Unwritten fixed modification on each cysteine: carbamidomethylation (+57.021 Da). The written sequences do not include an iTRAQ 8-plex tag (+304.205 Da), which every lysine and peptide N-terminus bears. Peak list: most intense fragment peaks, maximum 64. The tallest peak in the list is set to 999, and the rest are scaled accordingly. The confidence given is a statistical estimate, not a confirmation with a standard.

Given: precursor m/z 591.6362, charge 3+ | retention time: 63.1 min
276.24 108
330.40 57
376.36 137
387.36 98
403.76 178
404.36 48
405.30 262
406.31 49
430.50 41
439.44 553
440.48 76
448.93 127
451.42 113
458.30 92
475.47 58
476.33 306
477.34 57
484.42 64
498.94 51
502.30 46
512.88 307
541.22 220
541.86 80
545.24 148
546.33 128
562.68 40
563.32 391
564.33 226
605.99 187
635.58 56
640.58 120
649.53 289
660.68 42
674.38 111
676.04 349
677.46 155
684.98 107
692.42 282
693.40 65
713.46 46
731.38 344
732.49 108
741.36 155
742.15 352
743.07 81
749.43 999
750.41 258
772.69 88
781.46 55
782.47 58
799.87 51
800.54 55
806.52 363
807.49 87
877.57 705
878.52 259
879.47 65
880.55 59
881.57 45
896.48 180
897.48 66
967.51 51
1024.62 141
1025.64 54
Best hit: ASTLEAFGESAETR, high
Modifications: only the fixed ones
Chemical formula: C68[13C]7H121N20[15N]O28
Calculated monoisotopic mass: 1771.8895 Da
Precursor neutral mass: 1771.887 Da
Residues the ladder does not order: S2-L4
Peak assignments: y2 276.24, b1 376.36, y3-H2O 387.36, y3 405.30, y3 13C 406.31, b6++ 439.44, y8++ 448.93, y4-H2O 458.30, y4 476.33, y4 13C 477.34, y9++ 484.42, b7++ 512.88, b8++ 541.22, y5-H2O 545.24, y5 563.32, b9++ 605.99, b10-H2O++ 640.58, b10++ or a4 649.53, y6-H2O 674.38, b11-H2O++ 676.04, b4 677.46, b11++ 684.98, y6 692.42, y6 13C 693.40, y7 or b12++ 749.43, b13++ 799.87, b5 806.52, b5 13C 807.49, b6 877.57, b6 13C 878.52, y8 896.48, y8 13C 897.48, y9 967.51, b7 1024.62, b7 13C 1025.64

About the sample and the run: The biological material was derived from Rattus rattus. Digestion of the proteins employed trypsin. How were the spectra acquired? On LTQ Orbitrap Velos, using CID. MS2 resolution: low (0.5 m/z tolerance).